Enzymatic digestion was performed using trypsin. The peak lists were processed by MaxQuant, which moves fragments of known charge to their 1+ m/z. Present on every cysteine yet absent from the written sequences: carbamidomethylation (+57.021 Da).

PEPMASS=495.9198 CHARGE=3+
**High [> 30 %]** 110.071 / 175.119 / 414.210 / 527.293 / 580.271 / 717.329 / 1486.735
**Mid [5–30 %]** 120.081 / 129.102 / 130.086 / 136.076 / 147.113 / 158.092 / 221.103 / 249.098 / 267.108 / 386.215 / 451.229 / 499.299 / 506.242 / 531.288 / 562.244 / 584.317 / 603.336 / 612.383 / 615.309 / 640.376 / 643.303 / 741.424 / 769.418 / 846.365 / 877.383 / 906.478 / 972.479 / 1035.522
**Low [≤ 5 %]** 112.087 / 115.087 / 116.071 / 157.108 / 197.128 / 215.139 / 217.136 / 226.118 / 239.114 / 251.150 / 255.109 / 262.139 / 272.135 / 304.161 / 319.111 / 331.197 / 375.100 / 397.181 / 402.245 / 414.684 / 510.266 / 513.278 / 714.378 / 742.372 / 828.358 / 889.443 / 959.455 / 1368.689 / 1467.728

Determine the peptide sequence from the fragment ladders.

Precursor m/z 495.9198 at 3+ works out to 1484.738 Da neutral mass.

Take water plus a proton (19.018) as the start and read the y series from the C-terminus:
y1 175.119: +156.101 = R
y2 304.161: +129.042 = E
y3 451.229: +147.068 = F
y4 580.271: +129.042 = E
y5 717.329: +137.058 = H
y6 846.365: +129.036 = E
y7 959.455: +113.090 = L/I
Spacing between the final y ion and MH+: 526.29 = a gap (residues unknown)

Beginning at a proton (1.007), read the b ions from the N-terminus:
b(n) 414.210: +413.203 = a gap (residues unknown)
b(n) 527.293: +113.083 = L/I
b(n) 640.376: +113.083 = L/I
b(n) 769.418: +129.042 = E
b(n) 906.478: +137.060 = H
b(n) 1035.522: +129.044 = E
(MH+ - H2O) less the final b ion: 432.21 = a gap (residues unknown)

What the steps support is <413.203>LLEHEFER; they leave the rest open. Leu and Ile weigh the same, so both are written L.

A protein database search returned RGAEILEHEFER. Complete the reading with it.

The gap of 413.203 is RGAE, calculated 413.202.
The peptide's calculated mass is 1484.737 Da.

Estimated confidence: 0.99
Peak labels: 110.071 = H immonium, 112.087 = R-NH3 immonium, 120.081 = F immonium, 157.108 = y1-H2O, 158.092 = y1-NH3, 175.119 = y1, 226.118 = y3++, 239.114 = int(EH-CO), 249.098 = int(EH-H2O), 267.108 = int(EH), 304.161 = y2, 386.215 = a4, 397.181 = b4-NH3, 414.210 = b4, 414.684 = y6-H2O++, 451.229 = y3, 499.299 = a5, 510.266 = b5-NH3, 527.293 = b5, 580.271 = y4, 612.383 = a6, 640.376 = b6, 717.329 = y5, 741.424 = a7, 769.418 = b7, 828.358 = y6-H2O, 846.365 = y6, 889.443 = b8-NH3, 906.478 = b8, 959.455 = y7, 1035.522 = b9